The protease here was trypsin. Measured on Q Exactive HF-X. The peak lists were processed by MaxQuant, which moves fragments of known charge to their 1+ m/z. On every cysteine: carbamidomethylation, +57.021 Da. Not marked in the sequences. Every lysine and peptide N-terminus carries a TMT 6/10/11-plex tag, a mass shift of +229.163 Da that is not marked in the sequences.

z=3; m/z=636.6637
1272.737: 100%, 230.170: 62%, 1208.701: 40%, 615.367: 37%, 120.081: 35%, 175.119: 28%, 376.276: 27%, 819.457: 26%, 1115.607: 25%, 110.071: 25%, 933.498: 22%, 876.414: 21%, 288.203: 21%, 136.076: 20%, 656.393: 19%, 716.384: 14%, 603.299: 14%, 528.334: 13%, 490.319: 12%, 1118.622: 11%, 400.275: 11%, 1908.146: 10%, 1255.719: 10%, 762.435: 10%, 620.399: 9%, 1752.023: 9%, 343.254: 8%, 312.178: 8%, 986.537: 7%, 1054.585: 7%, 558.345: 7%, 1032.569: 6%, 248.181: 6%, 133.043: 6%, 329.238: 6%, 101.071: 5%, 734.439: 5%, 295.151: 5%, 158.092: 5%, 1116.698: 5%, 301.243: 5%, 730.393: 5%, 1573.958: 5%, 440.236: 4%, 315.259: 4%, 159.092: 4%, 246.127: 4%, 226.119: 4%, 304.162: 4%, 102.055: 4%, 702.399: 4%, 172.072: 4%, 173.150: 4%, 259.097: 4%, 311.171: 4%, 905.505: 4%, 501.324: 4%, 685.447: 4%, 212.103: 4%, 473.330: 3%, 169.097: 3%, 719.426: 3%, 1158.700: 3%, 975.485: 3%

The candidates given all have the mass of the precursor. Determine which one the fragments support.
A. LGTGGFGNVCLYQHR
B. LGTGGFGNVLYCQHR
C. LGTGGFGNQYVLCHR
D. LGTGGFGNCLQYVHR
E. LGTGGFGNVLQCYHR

The answer is LGTGGFGNVCLYQHR, option A. The number of matched b and y ions is 16 for A, 14 for B, 11 for C, 11 for D and 13 for E.

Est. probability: 99%
Fragment matches: [(230.170, "intact tag"), (615.367, "b5"), (120.081, "imm F"), (175.119, "y1"), (819.457, "b7"), (110.071, "imm H"), (933.498, "b8"), (876.414, "y6"), (136.076, "imm Y"), (716.384, "y5"), (603.299, "y4"), (400.275, "b2"), (762.435, "b6"), (343.254, "b1"), (312.178, "y2"), (558.345, "b4"), (1032.569, "b9"), (133.043, "imm C(cam)"), (101.071, "imm Q"), (734.439, "a6"), (295.151, "y2-NH3"), (158.092, "y1-NH3"), (440.236, "y3"), (315.259, "a1"), (905.505, "a8"), (501.324, "b3"), (473.330, "a3"), (975.485, "y7")]